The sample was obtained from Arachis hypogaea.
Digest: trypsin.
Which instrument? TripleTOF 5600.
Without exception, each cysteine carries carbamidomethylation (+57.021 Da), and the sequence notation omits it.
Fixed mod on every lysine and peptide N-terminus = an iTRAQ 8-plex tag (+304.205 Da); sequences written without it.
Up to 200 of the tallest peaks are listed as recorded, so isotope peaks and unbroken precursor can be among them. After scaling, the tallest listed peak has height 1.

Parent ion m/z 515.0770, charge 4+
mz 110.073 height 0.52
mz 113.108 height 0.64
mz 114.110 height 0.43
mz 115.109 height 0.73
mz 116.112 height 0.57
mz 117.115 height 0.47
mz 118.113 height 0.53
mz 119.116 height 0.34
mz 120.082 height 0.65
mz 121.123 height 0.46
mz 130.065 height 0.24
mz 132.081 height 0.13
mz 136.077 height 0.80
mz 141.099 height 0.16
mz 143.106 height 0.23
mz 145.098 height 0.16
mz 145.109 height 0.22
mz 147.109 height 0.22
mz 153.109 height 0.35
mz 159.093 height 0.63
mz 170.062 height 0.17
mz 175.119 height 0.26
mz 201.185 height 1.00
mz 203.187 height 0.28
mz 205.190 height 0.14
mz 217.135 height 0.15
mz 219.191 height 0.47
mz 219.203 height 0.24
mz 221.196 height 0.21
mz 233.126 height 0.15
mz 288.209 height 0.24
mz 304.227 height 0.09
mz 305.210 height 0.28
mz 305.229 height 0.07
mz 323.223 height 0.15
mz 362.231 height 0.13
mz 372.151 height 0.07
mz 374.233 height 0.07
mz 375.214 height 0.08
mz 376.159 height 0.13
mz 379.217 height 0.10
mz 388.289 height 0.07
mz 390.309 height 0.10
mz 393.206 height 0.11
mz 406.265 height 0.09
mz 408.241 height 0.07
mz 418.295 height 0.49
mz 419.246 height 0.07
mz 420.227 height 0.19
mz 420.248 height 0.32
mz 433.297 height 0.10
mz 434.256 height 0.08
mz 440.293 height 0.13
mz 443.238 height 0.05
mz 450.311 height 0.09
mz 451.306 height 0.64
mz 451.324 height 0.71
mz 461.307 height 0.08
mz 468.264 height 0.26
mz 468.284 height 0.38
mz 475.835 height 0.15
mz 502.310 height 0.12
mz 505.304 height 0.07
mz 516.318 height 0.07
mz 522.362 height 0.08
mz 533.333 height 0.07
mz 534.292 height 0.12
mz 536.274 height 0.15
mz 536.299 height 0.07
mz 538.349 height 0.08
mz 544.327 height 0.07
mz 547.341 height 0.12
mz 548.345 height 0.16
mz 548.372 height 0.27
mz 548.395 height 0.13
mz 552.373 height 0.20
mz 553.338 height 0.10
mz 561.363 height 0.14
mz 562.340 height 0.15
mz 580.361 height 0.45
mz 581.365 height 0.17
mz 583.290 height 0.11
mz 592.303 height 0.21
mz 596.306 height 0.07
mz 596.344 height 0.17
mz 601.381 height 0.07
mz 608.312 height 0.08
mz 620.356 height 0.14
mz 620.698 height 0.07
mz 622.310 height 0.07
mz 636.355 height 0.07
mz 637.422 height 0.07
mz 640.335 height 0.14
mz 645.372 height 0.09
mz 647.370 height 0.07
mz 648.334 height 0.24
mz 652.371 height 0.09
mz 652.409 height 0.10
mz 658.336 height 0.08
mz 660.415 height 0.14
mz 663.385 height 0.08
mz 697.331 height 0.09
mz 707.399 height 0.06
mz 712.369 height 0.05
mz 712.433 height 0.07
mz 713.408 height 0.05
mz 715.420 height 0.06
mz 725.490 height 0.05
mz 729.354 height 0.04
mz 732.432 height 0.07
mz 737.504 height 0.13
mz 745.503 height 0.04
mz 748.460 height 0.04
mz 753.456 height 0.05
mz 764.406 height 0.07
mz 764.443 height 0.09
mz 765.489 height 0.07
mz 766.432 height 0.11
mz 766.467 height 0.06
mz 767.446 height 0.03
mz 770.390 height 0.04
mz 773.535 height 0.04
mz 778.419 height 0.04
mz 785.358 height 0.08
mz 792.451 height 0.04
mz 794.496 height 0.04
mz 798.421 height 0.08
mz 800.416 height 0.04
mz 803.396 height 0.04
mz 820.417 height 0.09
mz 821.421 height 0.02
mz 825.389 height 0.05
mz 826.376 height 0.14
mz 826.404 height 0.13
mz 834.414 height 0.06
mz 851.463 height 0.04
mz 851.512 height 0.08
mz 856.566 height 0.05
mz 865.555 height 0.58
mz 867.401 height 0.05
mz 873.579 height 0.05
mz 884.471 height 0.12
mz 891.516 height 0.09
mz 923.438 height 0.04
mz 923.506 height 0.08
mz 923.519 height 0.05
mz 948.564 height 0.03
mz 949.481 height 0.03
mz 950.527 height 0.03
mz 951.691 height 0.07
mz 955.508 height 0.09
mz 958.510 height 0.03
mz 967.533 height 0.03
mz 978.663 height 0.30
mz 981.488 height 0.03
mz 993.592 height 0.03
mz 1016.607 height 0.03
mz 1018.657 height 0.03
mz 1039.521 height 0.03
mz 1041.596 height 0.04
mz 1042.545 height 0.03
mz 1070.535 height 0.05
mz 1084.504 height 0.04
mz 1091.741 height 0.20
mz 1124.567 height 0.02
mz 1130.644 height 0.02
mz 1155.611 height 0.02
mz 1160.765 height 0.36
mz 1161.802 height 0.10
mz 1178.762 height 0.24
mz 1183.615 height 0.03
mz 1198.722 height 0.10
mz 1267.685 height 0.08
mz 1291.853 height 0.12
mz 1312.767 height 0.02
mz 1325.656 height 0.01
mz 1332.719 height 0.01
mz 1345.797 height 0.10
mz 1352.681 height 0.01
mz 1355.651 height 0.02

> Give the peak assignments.
tag reporter = 115.109, y1 = 451.324, tag reporter = 113.108, imm W = 159.093, b2 = 865.555, tag reporter = 116.112, tag reporter = 118.113, tag reporter = 117.115, tag reporter = 121.123, y2 = 580.361, tag reporter = 114.110, b5-H2O = 1160.765, tag reporter = 119.116, b3 = 978.663, b5 = 1178.762, b4 = 1091.741, y2 isotope = 581.365, y2-H2O = 562.340, b1 = 737.504, b6 = 1291.853, y3 = 766.432, b2^2 = 433.297, y8-NH3^2 = 652.371, y3-NH3^2 = 375.214, b6-H2O^2 = 637.422

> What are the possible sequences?
- KQILSIWEK	very high, 99%